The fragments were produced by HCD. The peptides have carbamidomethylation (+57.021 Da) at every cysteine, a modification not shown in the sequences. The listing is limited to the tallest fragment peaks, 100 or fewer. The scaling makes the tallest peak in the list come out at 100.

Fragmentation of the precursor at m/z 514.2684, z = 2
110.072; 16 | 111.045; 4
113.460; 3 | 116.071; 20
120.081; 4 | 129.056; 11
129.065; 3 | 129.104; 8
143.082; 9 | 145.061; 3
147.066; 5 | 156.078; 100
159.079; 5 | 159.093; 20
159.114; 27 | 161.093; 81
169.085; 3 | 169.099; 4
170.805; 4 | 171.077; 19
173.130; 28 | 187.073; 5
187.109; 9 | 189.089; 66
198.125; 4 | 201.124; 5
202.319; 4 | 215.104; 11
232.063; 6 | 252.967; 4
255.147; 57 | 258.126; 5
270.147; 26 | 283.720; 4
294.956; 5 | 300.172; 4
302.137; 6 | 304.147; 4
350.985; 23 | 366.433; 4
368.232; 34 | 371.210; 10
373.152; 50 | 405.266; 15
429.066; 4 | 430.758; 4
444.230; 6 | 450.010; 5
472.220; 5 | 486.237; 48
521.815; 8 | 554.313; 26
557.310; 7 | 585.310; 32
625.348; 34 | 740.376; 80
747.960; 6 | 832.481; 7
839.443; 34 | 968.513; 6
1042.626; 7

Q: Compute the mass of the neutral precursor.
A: The calculation (m/z − 1.00728) × 2 returns 1026.522 Da.

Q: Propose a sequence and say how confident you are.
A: TSVDAWLVH - 99%

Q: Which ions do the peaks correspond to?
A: y1 at 156.078, y2 at 255.147, y3 at 368.232, y4 at 554.313, y5 at 625.348, y6 at 740.376, y7 at 839.443, b2 at 189.089, b2-H2O at 171.077, b3-H2O at 270.147, a2 at 161.093, int(DA-CO) at 159.079, int(SV-CO) at 159.114, int(SV-H2O) at 169.099, int(DA) at 187.073, int(SV) at 187.109, int(VD) at 215.104, int(AW) at 258.126, int(WL) at 300.172, int(SVD) at 302.137, int(AWL) at 371.210, int(DAW) at 373.152, int(VDAW) at 472.220, int(DAWL) at 486.237, H immonium at 110.072, W immonium at 159.093

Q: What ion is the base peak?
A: The ion y1 gives the peak at m/z 156.078; it corresponds to the last residue (H), charge 1+.